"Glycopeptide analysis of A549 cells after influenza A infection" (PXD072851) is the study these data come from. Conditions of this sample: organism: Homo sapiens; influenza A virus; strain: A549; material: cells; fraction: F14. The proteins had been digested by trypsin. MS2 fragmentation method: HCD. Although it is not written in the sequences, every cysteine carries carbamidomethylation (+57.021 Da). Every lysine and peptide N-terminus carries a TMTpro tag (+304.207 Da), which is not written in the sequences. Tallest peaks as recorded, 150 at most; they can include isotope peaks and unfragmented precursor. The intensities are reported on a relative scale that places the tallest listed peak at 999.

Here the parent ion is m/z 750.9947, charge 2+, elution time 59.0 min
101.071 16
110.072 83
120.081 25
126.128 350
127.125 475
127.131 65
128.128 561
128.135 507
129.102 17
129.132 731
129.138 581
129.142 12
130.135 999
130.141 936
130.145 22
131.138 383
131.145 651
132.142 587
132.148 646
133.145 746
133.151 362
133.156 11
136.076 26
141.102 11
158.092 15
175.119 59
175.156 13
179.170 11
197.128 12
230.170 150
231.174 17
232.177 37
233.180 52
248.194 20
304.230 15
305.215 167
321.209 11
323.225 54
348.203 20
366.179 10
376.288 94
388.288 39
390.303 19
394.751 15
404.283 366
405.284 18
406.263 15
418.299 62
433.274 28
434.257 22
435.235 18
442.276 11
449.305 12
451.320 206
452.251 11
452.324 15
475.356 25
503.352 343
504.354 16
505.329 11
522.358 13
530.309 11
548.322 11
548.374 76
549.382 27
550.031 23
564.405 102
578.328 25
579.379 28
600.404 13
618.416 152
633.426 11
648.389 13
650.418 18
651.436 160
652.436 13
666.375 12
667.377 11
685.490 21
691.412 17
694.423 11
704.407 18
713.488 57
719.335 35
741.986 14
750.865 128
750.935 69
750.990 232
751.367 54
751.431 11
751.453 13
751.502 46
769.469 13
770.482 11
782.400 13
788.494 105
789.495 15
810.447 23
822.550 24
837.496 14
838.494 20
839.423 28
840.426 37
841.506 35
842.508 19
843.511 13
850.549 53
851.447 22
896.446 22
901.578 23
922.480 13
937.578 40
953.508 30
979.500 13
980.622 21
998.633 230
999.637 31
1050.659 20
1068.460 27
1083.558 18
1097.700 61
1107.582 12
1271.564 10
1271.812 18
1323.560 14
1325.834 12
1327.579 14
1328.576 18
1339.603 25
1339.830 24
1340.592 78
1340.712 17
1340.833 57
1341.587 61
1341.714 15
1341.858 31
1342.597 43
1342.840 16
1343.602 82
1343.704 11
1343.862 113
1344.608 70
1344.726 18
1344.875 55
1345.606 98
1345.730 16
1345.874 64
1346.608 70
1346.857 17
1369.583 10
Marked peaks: 110.072: immonium H, 126.128: tag reporter, 127.125: tag reporter, 127.131: tag reporter, 128.128: tag reporter, 128.135: tag reporter, 129.132: tag reporter, 129.138: tag reporter, 129.142: tag reporter, 130.135: tag reporter, 130.141: tag reporter, 130.145: tag reporter, 131.138: tag reporter, 131.145: tag reporter, 132.142: tag reporter, 132.148: tag reporter, 133.145: tag reporter, 133.151: tag reporter, 133.156: tag reporter, 197.128: internal VP, 305.215: intact tag, 348.203: internal PLH, 376.288: a1+, 394.751: y4++, 404.283: b1+, 405.284: b1+ isotope, 435.235: internal PLHS, 451.320: y1+, 452.324: y1+ isotope, 475.356: a2+, 503.352: b2+, 504.354: b2+ isotope, 548.322: internal PLHSL, 564.405: y2+, 600.404: b3+, 633.426: y3-H2O+, 651.436: y3+, 652.436: y3+ isotope, 685.490: a4+, 713.488: b4+, 741.986: prec-H2O++, 750.990: prec++, 770.482: y4-H2O+, 788.494: y4+, 789.495: y4+ isotope, 822.550: a5+, 850.549: b5+, 901.578: y5+, 937.578: b6+, 980.622: y6-H2O+, 998.633: y6+, 999.637: y6+ isotope, 1050.659: b7+, 1097.700: y7+
Putative IDs: {"VVPLHSLK": 0.99}
Monoisotopic mass: 1499.9685 Da; Mass error: +4.2 ppm; Explained intensity: 79%; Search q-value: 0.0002; Species: Homo sapiens; Measured neutral mass: 1499.975 Da; Order taken from the database: none